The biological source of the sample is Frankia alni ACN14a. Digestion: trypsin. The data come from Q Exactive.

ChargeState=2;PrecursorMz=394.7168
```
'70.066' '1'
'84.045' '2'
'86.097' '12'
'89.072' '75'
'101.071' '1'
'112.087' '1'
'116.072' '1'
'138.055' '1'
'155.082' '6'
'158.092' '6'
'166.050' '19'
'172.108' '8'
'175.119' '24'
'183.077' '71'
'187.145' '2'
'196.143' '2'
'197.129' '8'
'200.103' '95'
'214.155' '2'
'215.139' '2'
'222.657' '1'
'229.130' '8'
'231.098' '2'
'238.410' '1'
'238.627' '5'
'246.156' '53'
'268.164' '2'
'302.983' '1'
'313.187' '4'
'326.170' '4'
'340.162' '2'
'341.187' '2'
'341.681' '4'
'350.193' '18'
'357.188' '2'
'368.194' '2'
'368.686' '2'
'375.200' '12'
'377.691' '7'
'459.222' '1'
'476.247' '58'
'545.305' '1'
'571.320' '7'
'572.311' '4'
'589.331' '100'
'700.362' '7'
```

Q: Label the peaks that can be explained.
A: y1 = 175.119 | y2 = 246.156 | y3 = 375.200 | y4 = 476.247 | y4 2+ = 238.627 | y5 = 589.331 | b2 = 200.103 | b3 = 313.187 | y1-NH3 = 158.092 | y2-NH3 = 229.130 | y3-H2O = 357.188 | y4-NH3 = 459.222 | y5-H2O = 571.320 | y6-NH3 = 700.362 | y6-H2O 2+ = 350.193 | b2-NH3 = 183.077 | a2 = 172.108 | int LT-CO = 187.145 | int LT-H2O = 197.129 | int LT = 215.139 | int TE = 231.098 | E-H2O immonium = 84.045 | L/I immonium = 86.097 | Q immonium = 101.071 | R-NH3 immonium = 112.087

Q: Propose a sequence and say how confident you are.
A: AQLTEAR 99%

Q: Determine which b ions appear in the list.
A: b2 and b3.

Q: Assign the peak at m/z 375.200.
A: The ion y3 accounts for m/z 375.200: the last 3 residues (EAR), charge 1+.